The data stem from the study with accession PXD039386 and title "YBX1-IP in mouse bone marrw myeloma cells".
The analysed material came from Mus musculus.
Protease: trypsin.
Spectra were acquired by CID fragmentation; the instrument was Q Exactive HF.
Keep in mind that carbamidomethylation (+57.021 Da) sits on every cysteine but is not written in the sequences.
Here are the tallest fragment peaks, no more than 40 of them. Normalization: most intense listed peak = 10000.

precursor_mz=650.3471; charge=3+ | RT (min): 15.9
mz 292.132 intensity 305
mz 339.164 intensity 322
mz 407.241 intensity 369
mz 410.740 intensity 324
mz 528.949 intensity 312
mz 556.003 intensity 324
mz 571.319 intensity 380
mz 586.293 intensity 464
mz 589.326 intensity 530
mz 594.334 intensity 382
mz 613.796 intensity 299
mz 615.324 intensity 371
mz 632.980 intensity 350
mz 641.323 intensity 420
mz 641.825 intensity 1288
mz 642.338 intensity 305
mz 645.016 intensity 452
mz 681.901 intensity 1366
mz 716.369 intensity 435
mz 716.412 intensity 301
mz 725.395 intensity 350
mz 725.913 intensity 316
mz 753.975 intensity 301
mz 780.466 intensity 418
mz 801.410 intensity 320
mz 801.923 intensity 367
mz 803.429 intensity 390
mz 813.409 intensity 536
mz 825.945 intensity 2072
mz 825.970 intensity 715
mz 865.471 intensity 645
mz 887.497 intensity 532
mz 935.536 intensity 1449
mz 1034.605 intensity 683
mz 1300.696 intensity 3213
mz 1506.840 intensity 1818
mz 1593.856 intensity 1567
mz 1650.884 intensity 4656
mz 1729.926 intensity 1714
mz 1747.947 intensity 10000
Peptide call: SNPGSGSASGLVHVRPEVAK 90%
Chemical formula: C82H137N27O28
Calculated mass: 1948.0126 Da
Bonds covered: 7 of 19
Taxon: Mus musculus
Measured neutral mass: 1948.019 Da
Peak assignments:
m/z 935.536: y8
m/z 1034.605: y9
m/z 681.901: y13++
m/z 1506.840: y15
m/z 1593.856: y16
m/z 1650.884: y17
m/z 825.945: y17++
m/z 1747.947: y18
m/z 780.466: y7-H2O
m/z 716.412: y14-H2O++
m/z 1729.926: y18-H2O
m/z 865.471: y18-H2O++
m/z 407.241: internal GLVH